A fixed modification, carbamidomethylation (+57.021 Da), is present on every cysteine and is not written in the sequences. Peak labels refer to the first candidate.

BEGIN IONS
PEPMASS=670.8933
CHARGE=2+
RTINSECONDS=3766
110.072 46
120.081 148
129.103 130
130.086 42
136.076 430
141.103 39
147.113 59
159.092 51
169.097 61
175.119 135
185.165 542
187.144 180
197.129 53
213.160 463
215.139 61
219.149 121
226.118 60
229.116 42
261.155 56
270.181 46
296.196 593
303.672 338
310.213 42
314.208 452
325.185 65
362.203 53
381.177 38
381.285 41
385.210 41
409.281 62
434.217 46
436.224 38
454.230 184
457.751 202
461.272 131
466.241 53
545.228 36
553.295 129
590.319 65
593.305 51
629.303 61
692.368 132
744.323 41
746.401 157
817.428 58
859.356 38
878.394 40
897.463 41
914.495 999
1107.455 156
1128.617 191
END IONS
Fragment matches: y1+ +K = 147.113 | y2+ +N = 261.155 | y3+ +T = 362.203 | y4+ +V = 461.272 | y5+ +E = 590.319 | y7+ +GV = 746.401 | y9+ +PA = 914.495 | y9++ = 457.751 | y11+ +TL = 1128.617 | b2+ +VI = 213.160 | b3+ +T = 314.208 | y1-H2O+ = 129.103 | y1-NH3+ = 130.086 | y9-NH3+ = 897.463 | b3-H2O+ = 296.196 | b4-H2O+ = 409.281 | a2+ = 185.165 | int(PA-CO) = 141.103 | int(PA) = 169.097 | int(IT-CO) = 187.144 | int(IT-H2O) = 197.129 | int(IT) = 215.139 | int(PAG) = 226.118 | int(VE) = 229.116 | int(PAGV) = 325.185 | int(GVEV) = 385.210 | int(PAGVE) = 454.230 | int(PAGVEV) = 553.295
Likeliest peptide: VITLPAGVEVTNK
P(correct): 0.99
Close rivals: none
PTMs: none
Elemental formula: C60H105N15O19
Calculated mass: 1339.7711 Da
Mass error: +0.7 ppm
Explained intensity: 70%
Backbone bonds with an ion: 9 of 12
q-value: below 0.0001

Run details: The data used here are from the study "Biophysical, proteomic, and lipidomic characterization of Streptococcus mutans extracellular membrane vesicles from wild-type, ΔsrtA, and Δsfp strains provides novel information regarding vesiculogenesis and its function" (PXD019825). The sample was taken from Streptococcus mutans serotype C. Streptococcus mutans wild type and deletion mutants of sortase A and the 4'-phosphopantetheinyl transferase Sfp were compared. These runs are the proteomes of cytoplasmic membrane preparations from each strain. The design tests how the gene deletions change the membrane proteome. Conditions of this sample: material: cytoplasmic membrane; medium: Terleckyj defined medium; genotype: wild type. Digestion of the proteins employed trypsin. Data were collected on Q Exactive HF.